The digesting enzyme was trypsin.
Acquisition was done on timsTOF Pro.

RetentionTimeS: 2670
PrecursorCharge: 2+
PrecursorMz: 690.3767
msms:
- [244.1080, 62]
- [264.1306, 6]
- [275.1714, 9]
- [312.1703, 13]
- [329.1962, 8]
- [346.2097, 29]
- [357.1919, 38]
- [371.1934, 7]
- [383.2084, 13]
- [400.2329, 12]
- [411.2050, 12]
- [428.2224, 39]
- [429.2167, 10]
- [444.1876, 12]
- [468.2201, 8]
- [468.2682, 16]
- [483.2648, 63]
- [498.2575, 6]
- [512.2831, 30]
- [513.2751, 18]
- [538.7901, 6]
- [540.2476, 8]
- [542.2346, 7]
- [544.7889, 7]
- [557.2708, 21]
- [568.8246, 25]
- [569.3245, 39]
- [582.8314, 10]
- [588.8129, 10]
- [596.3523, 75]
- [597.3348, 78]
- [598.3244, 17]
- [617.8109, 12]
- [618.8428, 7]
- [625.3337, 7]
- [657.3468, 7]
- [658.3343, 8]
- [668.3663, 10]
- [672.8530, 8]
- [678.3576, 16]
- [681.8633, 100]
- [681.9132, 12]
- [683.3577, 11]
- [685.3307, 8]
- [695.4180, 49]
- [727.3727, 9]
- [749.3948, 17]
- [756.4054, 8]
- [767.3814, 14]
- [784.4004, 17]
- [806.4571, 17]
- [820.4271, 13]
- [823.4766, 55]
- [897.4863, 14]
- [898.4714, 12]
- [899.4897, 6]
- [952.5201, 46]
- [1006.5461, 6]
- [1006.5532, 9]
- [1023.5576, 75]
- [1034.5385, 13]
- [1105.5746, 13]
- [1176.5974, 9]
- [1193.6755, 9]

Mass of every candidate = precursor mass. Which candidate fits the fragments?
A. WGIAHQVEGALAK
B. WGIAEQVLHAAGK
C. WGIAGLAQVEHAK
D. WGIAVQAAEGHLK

B (WGIAEQVLHAAGK). Compare the matched b and y ions: 9 for A, 21 for B, 10 for C and 9 for D.

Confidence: 99%
Marked peaks: 244.1080 -> b2, 275.1714 -> y3, 329.1962 -> a3, 346.2097 -> y4, 357.1919 -> b3, 371.1934 -> int GIAE, 483.2648 -> y5, 512.2831 -> y10²⁺, 557.2708 -> b5, 568.8246 -> y11²⁺, 588.8129 -> b11²⁺, 596.3523 -> y6, 597.3348 -> y12²⁺, 681.8633 -> p-NH3²⁺, 685.3307 -> b6, 695.4180 -> y7, 756.4054 -> a7, 767.3814 -> b7-NH3, 784.4004 -> b7, 806.4571 -> y8-NH3, 823.4766 -> y8, 897.4863 -> b8, 952.5201 -> y9, 1006.5461 -> a9, 1023.5576 -> y10, 1034.5385 -> b9, 1105.5746 -> b10, 1193.6755 -> y12